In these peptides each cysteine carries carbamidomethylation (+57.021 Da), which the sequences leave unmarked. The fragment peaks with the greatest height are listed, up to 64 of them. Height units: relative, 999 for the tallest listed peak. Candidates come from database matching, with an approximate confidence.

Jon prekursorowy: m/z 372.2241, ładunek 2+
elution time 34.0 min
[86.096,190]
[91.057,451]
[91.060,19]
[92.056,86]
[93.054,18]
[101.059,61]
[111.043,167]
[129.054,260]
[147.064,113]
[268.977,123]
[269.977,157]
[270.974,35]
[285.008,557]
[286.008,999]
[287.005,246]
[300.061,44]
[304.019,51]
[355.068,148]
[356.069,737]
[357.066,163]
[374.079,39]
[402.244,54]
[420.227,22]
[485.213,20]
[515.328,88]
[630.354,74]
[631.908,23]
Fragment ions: [(86.096, "immonium L/I"), (402.244, "y4"), (515.328, "y5"), (630.354, "y6")]
Interpretation: IDLGLGR (0.85); alternatively IDLGIGR (0.05)
These differ only by I and L, which have the same mass.
PTMs: none
Formula: C32H58N10O10
Error: -0.1 ppm
Backbone bonds with an ion: 3 of 6
Precursor neutral mass: 742.434 Da

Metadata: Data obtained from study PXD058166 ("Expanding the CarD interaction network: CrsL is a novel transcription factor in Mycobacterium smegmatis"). The biological material was derived from Mycolicibacterium smegmatis. Sample details: material: cells; genotype: ApeB-FLAG; treatment: anhydrotetracycline induction; dose: 10 ng/mL anhydrotetracycline; time: stationary phase (24 h); medium: Middlebrook 7H9 with 0.2% glycerol and 0.05% Tween 80; extract: anti-FLAG immunoprecipitation eluate. Protein cleavage by trypsin. The fragmentation method was HCD, and the measurements were made on Orbitrap Fusion Lumos.